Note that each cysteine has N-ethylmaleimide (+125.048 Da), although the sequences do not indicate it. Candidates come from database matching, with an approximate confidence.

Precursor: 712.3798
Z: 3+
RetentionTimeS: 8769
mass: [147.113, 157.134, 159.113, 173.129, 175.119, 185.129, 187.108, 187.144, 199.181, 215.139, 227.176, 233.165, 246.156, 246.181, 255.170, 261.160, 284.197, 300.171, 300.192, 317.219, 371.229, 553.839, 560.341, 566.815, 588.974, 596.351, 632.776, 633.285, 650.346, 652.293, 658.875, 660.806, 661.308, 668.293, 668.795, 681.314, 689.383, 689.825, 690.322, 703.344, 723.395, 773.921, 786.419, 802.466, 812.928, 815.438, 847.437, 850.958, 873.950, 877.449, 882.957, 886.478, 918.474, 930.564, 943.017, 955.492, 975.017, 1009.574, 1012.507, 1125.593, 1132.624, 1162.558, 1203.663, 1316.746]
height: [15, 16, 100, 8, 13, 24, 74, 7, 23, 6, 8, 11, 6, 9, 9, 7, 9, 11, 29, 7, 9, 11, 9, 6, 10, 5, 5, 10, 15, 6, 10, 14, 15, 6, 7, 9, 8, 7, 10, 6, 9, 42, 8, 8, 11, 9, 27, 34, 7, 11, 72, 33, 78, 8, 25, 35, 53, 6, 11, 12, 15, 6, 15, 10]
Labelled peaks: y1 147.113, int(LA-CO) 157.134, y3^2 159.113, int(LA) 185.129, b2 187.108, y2 246.181, int(VLA) 284.197, b3 300.192, y3 317.219, b4 371.229, y6 560.341, y11^2 566.815, y19^3 650.346, y13^2 658.875, y7 689.383, y14^2 723.395, y15^2 773.921, y8 802.466, y16-CH4SO^2 815.438, y16^2 847.437, y17-CH4SO^2 850.958, y17-H2O^2 873.950, y17^2 882.957, y18-CH4SO^2 886.478, y18^2 918.474, y9 930.564, y19-CH4SO^2 943.017, y19^2 975.017, y11 1132.624, y12 1203.663, y13 1316.746
Hits:
* SVLAAM(+15.99)TELASDKLEAATAVK | secure
PTMs: oxidation on M6
Chemical formula: C91H159N23O33S
Calculated monoisotopic mass: 2134.1191 Da
Share of listed intensity explained: 70%
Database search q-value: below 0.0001
Precursor neutral mass: 2134.118 Da

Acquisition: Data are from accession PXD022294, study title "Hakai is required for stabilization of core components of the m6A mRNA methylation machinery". The material is from Drosophila melanogaster. Peptides were generated by digestion with trypsin. Note that the data were acquired on Q Exactive Plus with HCD fragmentation.